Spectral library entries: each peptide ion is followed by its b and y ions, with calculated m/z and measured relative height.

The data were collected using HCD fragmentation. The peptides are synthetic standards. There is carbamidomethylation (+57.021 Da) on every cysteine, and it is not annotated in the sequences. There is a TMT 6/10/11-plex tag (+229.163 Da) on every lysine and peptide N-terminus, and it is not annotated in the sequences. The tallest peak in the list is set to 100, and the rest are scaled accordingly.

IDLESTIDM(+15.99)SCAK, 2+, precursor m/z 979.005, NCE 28
343.254 : 43 (b1)
376.276 : 43 (y1)
447.313 : 14 (y2)
458.281 : 100 (b2)
571.365 : 29 (b3)
607.344 : 14 (y3)
694.376 : 14 (y4)
700.408 : 43 (b4)
787.440 : 14 (b5)
841.411 : 43 (y5)
888.488 : 29 (b6)
956.438 : 14 (y6)
1001.572 : 14 (b7)
1116.599 : 43 (b8)

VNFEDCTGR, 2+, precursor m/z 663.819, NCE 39
175.119 : 37 (y1)
232.140 : 12 (y2)
329.239 : 43 (b1)
333.188 : 10 (y3)
443.282 : 34 (b2)
493.219 : 100 (y4)
590.350 : 22 (b3)
608.246 : 19 (y5)
719.393 : 19 (b4)
737.288 : 5 (y6)
834.419 : 42 (b5)
884.357 : 7 (y7)
994.450 : 6 (b6)
998.400 : 18 (y8)
1095.498 : 2 (b7)

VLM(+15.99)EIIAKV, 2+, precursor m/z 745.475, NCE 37
329.239 : 100 (b1)
442.323 : 54 (b2)
475.344 : 31 (y2)
546.381 : 49 (y3)
589.358 : 8 (b3)
659.465 : 42 (y4)
686.936 : 14 (b8++)
718.401 : 16 (b4)
772.549 : 29 (y5)
831.485 : 14 (b5)
901.592 : 20 (y6)
944.569 : 13 (b6)
1015.606 : 8 (b7)
1161.711 : 10 (y8)

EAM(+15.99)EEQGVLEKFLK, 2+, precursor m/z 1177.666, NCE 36
359.213 : 88 (b1)
376.276 : 100 (y1)
430.250 : 56 (b2)
489.360 : 43 (y2)
577.285 : 11 (b3)
636.428 : 44 (y3)
667.944 : 3 (y7++)
696.455 : 13 (y8++)
706.328 : 16 (b4)
760.484 : 18 (y9++)
825.006 : 13 (y10++)
835.370 : 13 (b5)
859.955 : 11 (b11++)
889.527 : 9 (y11++)
933.490 : 10 (b12++)
963.429 : 9 (b6)
990.032 : 9 (b13++)
993.686 : 76 (y4)
998.563 : 6 (y13++)
1020.451 : 13 (b7)
1119.519 : 12 (b8)
1122.729 : 48 (y5)
1232.603 : 5 (b9)
1235.813 : 61 (y6)
1334.881 : 13 (y7)
1361.646 : 6 (b10)
1391.903 : 49 (y8)
1519.961 : 19 (y9)
1649.004 : 19 (y10)
1778.046 : 8 (y11)

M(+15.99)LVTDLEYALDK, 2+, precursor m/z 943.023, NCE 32
376.276 : 100 (y1)
377.206 : 15 (b1)
490.290 : 11 (b2)
491.303 : 19 (y2)
589.358 : 15 (b3)
604.387 : 11 (y3)
675.424 : 15 (y4)
805.433 : 19 (b5)
838.487 : 19 (y5)
918.517 : 7 (b6)
967.530 : 15 (y6)
1047.559 : 7 (b7)
1080.614 : 30 (y7)
1195.641 : 11 (y8)
1281.660 : 7 (b9)
1296.688 : 26 (y9)
1395.757 : 15 (y10)
1508.841 : 11 (y11)
1509.771 : 22 (b11)